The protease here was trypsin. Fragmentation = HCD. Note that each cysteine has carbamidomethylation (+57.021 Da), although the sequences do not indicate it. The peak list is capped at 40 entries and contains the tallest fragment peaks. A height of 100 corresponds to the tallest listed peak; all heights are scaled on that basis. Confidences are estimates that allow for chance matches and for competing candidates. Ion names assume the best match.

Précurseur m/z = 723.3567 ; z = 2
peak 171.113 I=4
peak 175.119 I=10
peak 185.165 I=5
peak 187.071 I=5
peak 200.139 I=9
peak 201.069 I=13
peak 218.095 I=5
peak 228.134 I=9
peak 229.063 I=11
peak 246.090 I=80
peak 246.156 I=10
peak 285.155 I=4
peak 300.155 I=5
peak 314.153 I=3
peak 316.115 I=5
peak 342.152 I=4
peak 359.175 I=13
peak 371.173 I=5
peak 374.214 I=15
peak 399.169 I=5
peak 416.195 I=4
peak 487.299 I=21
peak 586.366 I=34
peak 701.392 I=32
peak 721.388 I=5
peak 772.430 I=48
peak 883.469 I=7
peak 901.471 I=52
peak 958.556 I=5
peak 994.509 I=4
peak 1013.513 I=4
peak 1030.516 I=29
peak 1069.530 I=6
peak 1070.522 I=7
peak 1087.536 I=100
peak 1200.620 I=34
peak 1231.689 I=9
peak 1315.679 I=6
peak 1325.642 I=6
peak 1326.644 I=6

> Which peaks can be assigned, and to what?
y1+ +R 175.12
y2+ +A 246.16
y3+ +Q 374.21
y4+ +L 487.30
y5+ +V 586.37
y6+ +D 701.39
y7+ +A 772.43
y8+ +E 901.47
y9+ +E 1030.52
y10+ +G 1087.54
y11+ +L 1200.62
b2+ +MN 246.09
b3+ +L 359.18
b4+ +G 416.20
y8-H2O+ 883.47
y10-H2O+ 1069.53
b2-NH3+ 229.06
b3-NH3+ 342.15
b4-NH3+ 399.17
a2+ 218.10
int LG 171.11
int GE 187.07
int NL-CO 200.14
int NL 228.13
int NLG 285.16
int LGE 300.16
int GEE 316.12

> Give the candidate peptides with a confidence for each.
  MNLGEEADVLQAR [99%]